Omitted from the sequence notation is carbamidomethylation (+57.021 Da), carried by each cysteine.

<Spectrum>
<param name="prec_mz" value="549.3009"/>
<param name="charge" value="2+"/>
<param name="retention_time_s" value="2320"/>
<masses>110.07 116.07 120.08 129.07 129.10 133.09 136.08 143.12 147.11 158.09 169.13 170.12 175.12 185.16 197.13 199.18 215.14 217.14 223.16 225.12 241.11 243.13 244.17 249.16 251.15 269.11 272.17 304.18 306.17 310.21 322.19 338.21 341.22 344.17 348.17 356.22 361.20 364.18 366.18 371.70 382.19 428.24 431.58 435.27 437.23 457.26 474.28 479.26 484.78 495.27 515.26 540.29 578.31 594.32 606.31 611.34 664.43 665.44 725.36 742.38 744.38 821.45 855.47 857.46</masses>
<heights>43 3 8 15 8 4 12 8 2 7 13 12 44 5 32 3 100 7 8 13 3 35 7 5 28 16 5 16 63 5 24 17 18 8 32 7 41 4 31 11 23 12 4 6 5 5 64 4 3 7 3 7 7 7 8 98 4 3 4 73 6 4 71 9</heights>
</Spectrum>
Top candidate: EILMHLWR (prob. 0.99)
Modified residues: none | Chemical formula: C51H80N14O11S | Calculated monoisotopic mass: 1096.5852 Da | Mass error: +1.9 ppm | Intensity explained: 72% | Protein match: Beta-Ala-His dipeptidase (CNDP1, Q96KN2) | Organism: Homo sapiens | Order not shown by the fragments: none
Fragment matches: 175.12 = y1 | 361.20 = y2 | 474.28 = y3 | 611.34 = y4 | 306.17 = y4²⁺ | 742.38 = y5 | 371.70 = y5²⁺ | 855.47 = y6 | 428.24 = y6²⁺ | 484.78 = y7²⁺ | 243.13 = b2 | 356.22 = b3 | 158.09 = y1-NH3 | 344.17 = y2-NH3 | 457.26 = y3-NH3 | 594.32 = y4-NH3 | 725.36 = y5-NH3 | 225.12 = b2-H2O | 338.21 = b3-H2O | 606.31 = b5-H2O | 215.14 = a2 | 540.29 = precursor-H2O²⁺ | 223.16 = int HL-CO | 241.11 = int MH-CO | 251.15 = int HL | 269.11 = int MH | 382.19 = int LMH | 437.23 = int HLW | 495.27 = int ILMH | 110.07 = H immonium

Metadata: Sample source (organism): Homo sapiens. These are HCD spectra.